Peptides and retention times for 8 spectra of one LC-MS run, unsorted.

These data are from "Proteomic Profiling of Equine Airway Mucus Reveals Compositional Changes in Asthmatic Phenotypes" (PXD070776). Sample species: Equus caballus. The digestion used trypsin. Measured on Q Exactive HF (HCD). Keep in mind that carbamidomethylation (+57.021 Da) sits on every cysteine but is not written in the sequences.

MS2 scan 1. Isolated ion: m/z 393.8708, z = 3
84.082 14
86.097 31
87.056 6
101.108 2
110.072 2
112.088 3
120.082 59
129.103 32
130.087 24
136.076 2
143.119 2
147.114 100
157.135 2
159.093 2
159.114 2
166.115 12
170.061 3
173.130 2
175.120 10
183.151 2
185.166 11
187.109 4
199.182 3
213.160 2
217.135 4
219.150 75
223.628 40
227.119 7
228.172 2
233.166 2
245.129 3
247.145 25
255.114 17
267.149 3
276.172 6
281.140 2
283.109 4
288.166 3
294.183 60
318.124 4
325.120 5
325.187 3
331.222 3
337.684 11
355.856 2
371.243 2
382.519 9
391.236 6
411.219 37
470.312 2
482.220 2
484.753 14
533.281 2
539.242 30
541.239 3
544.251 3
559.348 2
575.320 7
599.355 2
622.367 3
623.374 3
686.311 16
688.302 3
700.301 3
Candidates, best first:
  NPFFLDDRR (99%)
Peak identities:
84.082 14 ?
86.097 31 immonium L/I
87.056 6 a1
101.108 2 ?
110.072 2 ?
112.088 3 immonium R-NH3
120.082 59 immonium F
129.103 32 ?
130.087 24 ?
136.076 2 ?
143.119 2 ?
147.114 100 ?
157.135 2 ?
159.093 2 ?
159.114 2 ?
166.115 12 y2²⁺
170.061 3 ?
173.130 2 ?
175.120 10 y1
183.151 2 ?
185.166 11 ?
187.109 4 ?
199.182 3 ?
213.160 2 ?
217.135 4 ?
219.150 75 ?
223.628 40 y3²⁺
227.119 7 ?
228.172 2 ?
233.166 2 ?
245.129 3 ?
247.145 25 ?
255.114 17 ?
267.149 3 ?
276.172 6 ?
281.140 2 y4²⁺
283.109 4 ?
288.166 3 ?
294.183 60 ?
318.124 4 ?
325.120 5 ?
325.187 3 ?
331.222 3 y2
337.684 11 y5²⁺
355.856 2 y8³⁺
371.243 2 ?
382.519 9 ?
391.236 6 ?
411.219 37 y6²⁺
470.312 2 ?
482.220 2 ?
484.753 14 y7²⁺
533.281 2 y8²⁺
539.242 30 ?
541.239 3 ?
544.251 3 y4-NH3
559.348 2 ?
575.320 7 ?
599.355 2 ?
622.367 3 ?
623.374 3 ?
686.311 16 ?
688.302 3 ?
700.301 3 ?
RT: 26.1 min

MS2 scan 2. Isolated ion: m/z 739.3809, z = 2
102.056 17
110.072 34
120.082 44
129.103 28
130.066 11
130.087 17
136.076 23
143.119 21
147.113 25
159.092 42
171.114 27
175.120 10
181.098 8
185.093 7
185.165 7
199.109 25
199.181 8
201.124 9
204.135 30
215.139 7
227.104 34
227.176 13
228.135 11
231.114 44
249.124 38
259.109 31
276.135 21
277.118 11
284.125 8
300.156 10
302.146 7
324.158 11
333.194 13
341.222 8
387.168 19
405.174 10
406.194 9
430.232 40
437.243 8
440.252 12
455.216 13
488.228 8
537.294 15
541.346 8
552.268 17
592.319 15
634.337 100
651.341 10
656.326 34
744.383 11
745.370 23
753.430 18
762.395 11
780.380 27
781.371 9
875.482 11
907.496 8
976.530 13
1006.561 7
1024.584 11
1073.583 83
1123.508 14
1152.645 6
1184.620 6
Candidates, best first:
  EFQPTIQPGFWK (99%)
Peak identities:
102.056 17 a1
110.072 34 ?
120.082 44 immonium F
129.103 28 y1-H2O
130.066 11 ?
130.087 17 y1-NH3
136.076 23 ?
143.119 21 ?
147.113 25 y1
159.092 42 immonium W
171.114 27 int(PT-CO)
175.120 10 ?
181.098 8 int(PT-H2O)
185.093 7 ?
185.165 7 ?
199.109 25 int(PT)
199.181 8 ?
201.124 9 ?
204.135 30 ?
215.139 7 int(TI)
227.104 34 ?
227.176 13 ?
228.135 11 ?
231.114 44 ?
249.124 38 a2
259.109 31 b2-H2O
276.135 21 int(FQ)
277.118 11 b2
284.125 8 ?
300.156 10 ?
302.146 7 ?
324.158 11 ?
333.194 13 y2
341.222 8 ?
387.168 19 b3-H2O
405.174 10 b3
406.194 9 ?
430.232 40 ?
437.243 8 ?
440.252 12 int(QPTI)
455.216 13 ?
488.228 8 int(PGFW)
537.294 15 y9²⁺
541.346 8 ?
552.268 17 ?
592.319 15 y10-H2O²⁺
634.337 100 y5
651.341 10 ?
656.326 34 ?
744.383 11 ?
745.370 23 y6-NH3
753.430 18 ?
762.395 11 y6
780.380 27 ?
781.371 9 ?
875.482 11 y7
907.496 8 ?
976.530 13 y8
1006.561 7 ?
1024.584 11 ?
1073.583 83 y9
1123.508 14 ?
1152.645 6 ?
1184.620 6 y10-NH3
RT: 37.0 min

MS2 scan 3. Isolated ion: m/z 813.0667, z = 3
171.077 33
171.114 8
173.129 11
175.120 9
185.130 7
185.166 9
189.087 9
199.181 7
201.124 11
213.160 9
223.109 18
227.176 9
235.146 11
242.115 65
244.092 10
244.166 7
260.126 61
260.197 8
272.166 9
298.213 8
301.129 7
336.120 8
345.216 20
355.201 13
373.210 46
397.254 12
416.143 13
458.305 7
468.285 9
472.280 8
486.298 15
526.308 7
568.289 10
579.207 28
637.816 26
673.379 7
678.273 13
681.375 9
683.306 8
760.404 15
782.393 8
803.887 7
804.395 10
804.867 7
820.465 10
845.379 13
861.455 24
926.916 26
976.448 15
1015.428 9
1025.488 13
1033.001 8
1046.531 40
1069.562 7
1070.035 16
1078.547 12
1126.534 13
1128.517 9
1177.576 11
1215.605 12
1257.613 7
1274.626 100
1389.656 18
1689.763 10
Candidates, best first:
  TSALIVYGDQDPMGQTSFEHLK (99%)
Peak identities:
171.077 33 b2-H2O
171.114 8 ?
173.129 11 ?
175.120 9 ?
185.130 7 int(AL)
185.166 9 int(IV-CO)
189.087 9 b2
199.181 7 int(LI-CO)
201.124 11 ?
213.160 9 int(IV)
223.109 18 ?
227.176 9 int(LI)
235.146 11 ?
242.115 65 b3-H2O
244.092 10 int(DQ)
244.166 7 ?
260.126 61 b3
260.197 8 y2
272.166 9 ?
298.213 8 int(ALI)
301.129 7 ?
336.120 8 int(YGD)
345.216 20 a4
355.201 13 b4-H2O
373.210 46 b4
397.254 12 y3
416.143 13 int(GDQD)
458.305 7 ?
468.285 9 b5-H2O
472.280 8 ?
486.298 15 b5
526.308 7 y4
568.289 10 ?
579.207 28 ?
637.816 26 y11²⁺
673.379 7 y5
678.273 13 ?
681.375 9 ?
683.306 8 ?
760.404 15 y6
782.393 8 ?
803.887 7 ?
804.395 10 ?
804.867 7 ?
820.465 10 ?
845.379 13 y15²⁺
861.455 24 y7
926.916 26 y16²⁺
976.448 15 y17²⁺
1015.428 9 ?
1025.488 13 ?
1033.001 8 y18²⁺
1046.531 40 y9
1069.562 7 ?
1070.035 16 ?
1078.547 12 ?
1126.534 13 ?
1128.517 9 ?
1177.576 11 y10
1215.605 12 ?
1257.613 7 y11-NH3
1274.626 100 y11
1389.656 18 y12
1689.763 10 y15
RT: 34.1 min

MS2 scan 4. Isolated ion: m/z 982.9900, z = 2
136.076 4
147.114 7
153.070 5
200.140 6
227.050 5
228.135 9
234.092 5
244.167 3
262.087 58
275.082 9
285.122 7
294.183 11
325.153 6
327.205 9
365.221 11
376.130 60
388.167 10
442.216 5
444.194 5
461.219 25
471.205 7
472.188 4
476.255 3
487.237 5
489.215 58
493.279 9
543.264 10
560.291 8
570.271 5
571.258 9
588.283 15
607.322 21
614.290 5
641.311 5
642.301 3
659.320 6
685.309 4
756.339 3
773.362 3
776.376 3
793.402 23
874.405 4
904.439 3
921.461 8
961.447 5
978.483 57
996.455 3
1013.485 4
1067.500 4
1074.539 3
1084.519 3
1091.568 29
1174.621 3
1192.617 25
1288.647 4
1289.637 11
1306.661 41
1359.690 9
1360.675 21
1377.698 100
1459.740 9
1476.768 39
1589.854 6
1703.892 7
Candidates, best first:
  TCNLVANTLGQWNQAFK (99%)
Peak identities:
136.076 4 ?
147.114 7 y1
153.070 5 ?
200.140 6 int(NL-CO)
227.050 5 ?
228.135 9 int(NL)
234.092 5 a2
244.167 3 ?
262.087 58 b2
275.082 9 int(CN)
285.122 7 ?
294.183 11 y2
325.153 6 ?
327.205 9 int(NLV)
365.221 11 y3
376.130 60 b3
388.167 10 int(CNL)
442.216 5 ?
444.194 5 ?
461.219 25 a4
471.205 7 b4-H2O
472.188 4 b4-NH3
476.255 3 y4-NH3
487.237 5 int(CNLV)
489.215 58 b4
493.279 9 y4
543.264 10 ?
560.291 8 a5
570.271 5 b5-H2O
571.258 9 b5-NH3
588.283 15 b5
607.322 21 y5
614.290 5 ?
641.311 5 b6-H2O
642.301 3 b6-NH3
659.320 6 b6
685.309 4 ?
756.339 3 b7-NH3
773.362 3 b7
776.376 3 y6-NH3
793.402 23 y6
874.405 4 b8
904.439 3 y7-NH3
921.461 8 y7
961.447 5 ?
978.483 57 y8
996.455 3 ?
1013.485 4 ?
1067.500 4 ?
1074.539 3 y9-NH3
1084.519 3 ?
1091.568 29 y9
1174.621 3 ?
1192.617 25 y10
1288.647 4 y11-H2O
1289.637 11 y11-NH3
1306.661 41 y11
1359.690 9 y12-H2O
1360.675 21 y12-NH3
1377.698 100 y12
1459.740 9 y13-NH3
1476.768 39 y13
1589.854 6 y14
1703.892 7 y15
RT: 40.4 min

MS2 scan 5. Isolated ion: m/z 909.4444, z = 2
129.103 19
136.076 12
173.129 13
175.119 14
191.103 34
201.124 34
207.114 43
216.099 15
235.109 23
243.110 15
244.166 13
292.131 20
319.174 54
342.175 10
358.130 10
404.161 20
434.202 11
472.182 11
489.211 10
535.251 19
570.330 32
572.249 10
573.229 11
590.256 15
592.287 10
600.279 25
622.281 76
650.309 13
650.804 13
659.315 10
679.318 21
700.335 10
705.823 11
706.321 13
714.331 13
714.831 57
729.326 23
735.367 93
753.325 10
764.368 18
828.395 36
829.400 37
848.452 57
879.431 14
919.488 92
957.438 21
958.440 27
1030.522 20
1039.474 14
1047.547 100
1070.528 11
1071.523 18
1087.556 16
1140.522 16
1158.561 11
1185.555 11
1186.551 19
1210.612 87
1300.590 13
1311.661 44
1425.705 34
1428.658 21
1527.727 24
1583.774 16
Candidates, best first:
  SFGTNTYQAILSTDGSR (99%)
Peak identities:
129.103 19 ?
136.076 12 immonium Y
173.129 13 int(LS-CO)
175.119 14 y1
191.103 34 ?
201.124 34 int(LS)
207.114 43 a2
216.099 15 int(TN)
235.109 23 b2
243.110 15 ?
244.166 13 ?
292.131 20 b3
319.174 54 y3
342.175 10 ?
358.130 10 ?
404.161 20 ?
434.202 11 y4
472.182 11 ?
489.211 10 b5-H2O
535.251 19 y5
570.330 32 ?
572.249 10 ?
573.229 11 ?
590.256 15 b6-H2O
592.287 10 ?
600.279 25 ?
622.281 76 y6
650.309 13 ?
650.804 13 ?
659.315 10 ?
679.318 21 ?
700.335 10 ?
705.823 11 ?
706.321 13 ?
714.331 13 ?
714.831 57 ?
729.326 23 ?
735.367 93 y7
753.325 10 b7-H2O
764.368 18 ?
828.395 36 ?
829.400 37 ?
848.452 57 y8
879.431 14 ?
919.488 92 y9
957.438 21 ?
958.440 27 ?
1030.522 20 y10-NH3
1039.474 14 ?
1047.547 100 y10
1070.528 11 ?
1071.523 18 ?
1087.556 16 ?
1140.522 16 ?
1158.561 11 ?
1185.555 11 ?
1186.551 19 ?
1210.612 87 y11
1300.590 13 ?
1311.661 44 y12
1425.705 34 y13
1428.658 21 ?
1527.727 24 ?
1583.774 16 y15
RT: 32.7 min

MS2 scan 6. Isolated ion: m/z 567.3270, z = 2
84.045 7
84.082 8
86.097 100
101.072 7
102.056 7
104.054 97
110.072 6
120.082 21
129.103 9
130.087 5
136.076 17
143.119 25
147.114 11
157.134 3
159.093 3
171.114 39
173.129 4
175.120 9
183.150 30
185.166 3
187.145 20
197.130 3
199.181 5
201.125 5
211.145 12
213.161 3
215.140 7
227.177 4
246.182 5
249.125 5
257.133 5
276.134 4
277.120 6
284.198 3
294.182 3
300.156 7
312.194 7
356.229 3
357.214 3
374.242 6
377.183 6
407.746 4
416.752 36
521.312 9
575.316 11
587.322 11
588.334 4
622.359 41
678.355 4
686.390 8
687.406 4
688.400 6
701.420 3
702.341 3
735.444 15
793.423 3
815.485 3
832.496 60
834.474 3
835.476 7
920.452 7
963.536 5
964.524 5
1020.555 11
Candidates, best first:
  IGMPITFQVK (99%)
Peak identities:
84.045 7 immonium Q-NH3
84.082 8 immonium K-NH3
86.097 100 immonium L/I
101.072 7 immonium Q
102.056 7 ?
104.054 97 immonium M
110.072 6 ?
120.082 21 immonium F
129.103 9 y1-H2O
130.087 5 y1-NH3
136.076 17 ?
143.119 25 a2
147.114 11 y1
157.134 3 ?
159.093 3 ?
171.114 39 b2
173.129 4 ?
175.120 9 ?
183.150 30 int(PI-CO)
185.166 3 ?
187.145 20 int(IT-CO)
197.130 3 int(IT-H2O)
199.181 5 ?
201.125 5 ?
211.145 12 int(PI)
213.161 3 ?
215.140 7 int(IT)
227.177 4 ?
246.182 5 y2
249.125 5 int(TF)
257.133 5 ?
276.134 4 int(FQ)
277.120 6 ?
284.198 3 ?
294.182 3 int(PIT-H2O)
300.156 7 ?
312.194 7 int(PIT)
356.229 3 y3-H2O
357.214 3 y3-NH3
374.242 6 y3
377.183 6 int(TFQ)
407.746 4 y7-H2O²⁺
416.752 36 y7²⁺
521.312 9 y4
575.316 11 ?
587.322 11 int(PITFQ)
588.334 4 ?
622.359 41 y5
678.355 4 ?
686.390 8 int(PITFQV)
687.406 4 ?
688.400 6 ?
701.420 3 ?
702.341 3 ?
735.444 15 y6
793.423 3 ?
815.485 3 ?
832.496 60 y7
834.474 3 ?
835.476 7 ?
920.452 7 ?
963.536 5 y8
964.524 5 ?
1020.555 11 y9
RT: 35.1 min

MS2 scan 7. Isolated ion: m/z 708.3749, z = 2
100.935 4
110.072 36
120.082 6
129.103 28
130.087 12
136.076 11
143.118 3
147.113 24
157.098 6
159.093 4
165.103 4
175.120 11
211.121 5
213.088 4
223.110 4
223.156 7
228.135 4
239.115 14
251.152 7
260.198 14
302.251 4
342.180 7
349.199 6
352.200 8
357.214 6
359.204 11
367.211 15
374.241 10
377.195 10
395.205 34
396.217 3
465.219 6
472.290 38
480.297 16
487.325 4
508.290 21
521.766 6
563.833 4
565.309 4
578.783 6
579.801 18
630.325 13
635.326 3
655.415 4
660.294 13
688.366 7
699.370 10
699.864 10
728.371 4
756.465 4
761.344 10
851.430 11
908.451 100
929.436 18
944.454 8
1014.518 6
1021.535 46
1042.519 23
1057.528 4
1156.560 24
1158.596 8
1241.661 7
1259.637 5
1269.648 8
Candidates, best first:
  GVTHIGYTDLPSR (99%)
Peak identities:
100.935 4 ?
110.072 36 immonium H
120.082 6 ?
129.103 28 a2
130.087 12 ?
136.076 11 immonium Y
143.118 3 ?
147.113 24 ?
157.098 6 b2
159.093 4 ?
165.103 4 ?
175.120 11 y1
211.121 5 int(TH-CO)
213.088 4 ?
223.110 4 ?
223.156 7 int(HI-CO)
228.135 4 ?
239.115 14 int(TH)
251.152 7 int(HI)
260.198 14 ?
302.251 4 ?
342.180 7 y3-NH3
349.199 6 ?
352.200 8 int(THI)
357.214 6 ?
359.204 11 y3
367.211 15 a4
374.241 10 ?
377.195 10 b4-H2O
395.205 34 b4
396.217 3 ?
465.219 6 ?
472.290 38 y4
480.297 16 a5
487.325 4 ?
508.290 21 b5
521.766 6 ?
563.833 4 ?
565.309 4 b6
578.783 6 ?
579.801 18 y10²⁺
630.325 13 y11²⁺
635.326 3 ?
655.415 4 ?
660.294 13 ?
688.366 7 y6
699.370 10 p-H2O²⁺
699.864 10 ?
728.371 4 b7
756.465 4 ?
761.344 10 ?
851.430 11 y7
908.451 100 y8
929.436 18 ?
944.454 8 b9
1014.518 6 ?
1021.535 46 y9
1042.519 23 ?
1057.528 4 b10
1156.560 24 ?
1158.596 8 y10
1241.661 7 ?
1259.637 5 y11
1269.648 8 ?
RT: 23.1 min

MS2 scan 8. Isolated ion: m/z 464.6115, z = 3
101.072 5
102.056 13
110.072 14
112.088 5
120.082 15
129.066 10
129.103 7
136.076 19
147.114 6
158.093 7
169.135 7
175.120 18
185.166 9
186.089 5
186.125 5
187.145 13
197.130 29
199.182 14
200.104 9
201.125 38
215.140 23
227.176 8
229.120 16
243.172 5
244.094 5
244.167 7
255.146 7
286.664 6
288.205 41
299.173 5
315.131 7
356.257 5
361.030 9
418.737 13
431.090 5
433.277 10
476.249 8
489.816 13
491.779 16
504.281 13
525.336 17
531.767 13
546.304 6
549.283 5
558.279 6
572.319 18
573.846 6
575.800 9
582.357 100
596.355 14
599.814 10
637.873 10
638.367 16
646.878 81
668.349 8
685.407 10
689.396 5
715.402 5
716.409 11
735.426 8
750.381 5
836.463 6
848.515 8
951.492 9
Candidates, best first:
  VENALIRPINPR (99%)
Peak identities:
101.072 5 ?
102.056 13 immonium E
110.072 14 ?
112.088 5 immonium R-NH3
120.082 15 ?
129.066 10 ?
129.103 7 ?
136.076 19 ?
147.114 6 ?
158.093 7 y1-NH3
169.135 7 ?
175.120 18 y1
185.166 9 ?
186.089 5 int(NA)
186.125 5 ?
187.145 13 ?
197.130 29 ?
199.182 14 int(LI-CO)
200.104 9 ?
201.125 38 a2
215.140 23 ?
227.176 8 int(LI)
229.120 16 b2
243.172 5 ?
244.094 5 int(EN)
244.167 7 ?
255.146 7 y2-NH3
286.664 6 ?
288.205 41 ?
299.173 5 int(NAL)
315.131 7 int(ENA)
356.257 5 ?
361.030 9 ?
418.737 13 ?
431.090 5 ?
433.277 10 y7²⁺
476.249 8 ?
489.816 13 y8²⁺
491.779 16 ?
504.281 13 ?
525.336 17 y9²⁺
531.767 13 ?
546.304 6 ?
549.283 5 ?
558.279 6 ?
572.319 18 ?
573.846 6 y10-NH3²⁺
575.800 9 ?
582.357 100 y10²⁺
596.355 14 y5
599.814 10 ?
637.873 10 y11-H2O²⁺
638.367 16 y11-NH3²⁺
646.878 81 y11²⁺
668.349 8 ?
685.407 10 ?
689.396 5 ?
715.402 5 ?
716.409 11 ?
735.426 8 y6-NH3
750.381 5 ?
836.463 6 ?
848.515 8 y7-NH3
951.492 9 ?
RT: 23.8 min